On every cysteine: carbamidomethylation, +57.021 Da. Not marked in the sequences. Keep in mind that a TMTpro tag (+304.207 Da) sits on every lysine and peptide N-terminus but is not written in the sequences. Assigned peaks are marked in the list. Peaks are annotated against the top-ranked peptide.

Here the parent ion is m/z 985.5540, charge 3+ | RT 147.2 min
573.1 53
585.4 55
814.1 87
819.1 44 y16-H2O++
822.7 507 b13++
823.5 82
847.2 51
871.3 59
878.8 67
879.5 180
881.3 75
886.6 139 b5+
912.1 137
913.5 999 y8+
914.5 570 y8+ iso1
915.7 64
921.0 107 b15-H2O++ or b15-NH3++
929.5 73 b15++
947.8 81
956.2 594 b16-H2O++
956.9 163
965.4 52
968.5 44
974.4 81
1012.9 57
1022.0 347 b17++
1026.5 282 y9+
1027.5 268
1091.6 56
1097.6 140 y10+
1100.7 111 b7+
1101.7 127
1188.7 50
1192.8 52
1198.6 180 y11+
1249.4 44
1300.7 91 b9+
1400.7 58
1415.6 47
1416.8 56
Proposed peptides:
#1 LLNLQTLSLDGNGLTALPDELGNLR, highly likely
Error: -0.2 ppm; Explained intensity: 66%; Protein's organism: Mus musculus; Measured neutral mass: 2953.640 Da; Order taken from the database: L1-Q5, T6-L7, S8-L9, D10-G13, P18-R25

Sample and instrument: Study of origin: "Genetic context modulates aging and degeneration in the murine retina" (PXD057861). Biological source: Mus musculus. Protease used: trypsin. Instrument: Orbitrap Eclipse, CID. MS2 resolution: low (0.5 m/z tolerance).